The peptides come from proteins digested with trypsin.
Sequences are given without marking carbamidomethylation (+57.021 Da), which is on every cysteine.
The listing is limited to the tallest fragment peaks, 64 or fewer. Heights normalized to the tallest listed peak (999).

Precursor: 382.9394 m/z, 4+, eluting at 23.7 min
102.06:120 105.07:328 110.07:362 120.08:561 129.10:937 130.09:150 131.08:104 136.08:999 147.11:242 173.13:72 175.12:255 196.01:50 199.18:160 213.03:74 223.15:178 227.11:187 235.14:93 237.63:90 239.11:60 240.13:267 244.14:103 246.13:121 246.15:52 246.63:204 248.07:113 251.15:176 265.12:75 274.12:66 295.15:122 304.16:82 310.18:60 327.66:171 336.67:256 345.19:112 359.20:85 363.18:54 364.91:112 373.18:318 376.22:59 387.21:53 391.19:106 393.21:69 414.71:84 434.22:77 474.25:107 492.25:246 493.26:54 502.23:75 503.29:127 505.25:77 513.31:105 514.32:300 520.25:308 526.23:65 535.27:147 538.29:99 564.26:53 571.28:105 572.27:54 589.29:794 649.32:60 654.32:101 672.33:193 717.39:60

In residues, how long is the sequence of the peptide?
Its length is 12 residues.

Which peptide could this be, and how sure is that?
1. SREFYEKPTSER	0.99

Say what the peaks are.
- 136.08: Y immonium
- 589.29: y5
- 120.08: F immonium
- 373.18: b3
- 520.25: b4
- 175.12: y1
- 227.11: b2-NH3
- 295.15: y5 2+
- 102.06: E immonium
- 345.19: a3
- 391.19: y3
- 571.28: y5-H2O
- 244.14: b2
- 359.20: y6 2+
- 414.71: y7-H2O 2+
- 304.16: y2
- 505.25: y8 2+
- 502.23: b4-H2O
- 717.39: y6
- 572.27: y5-NH3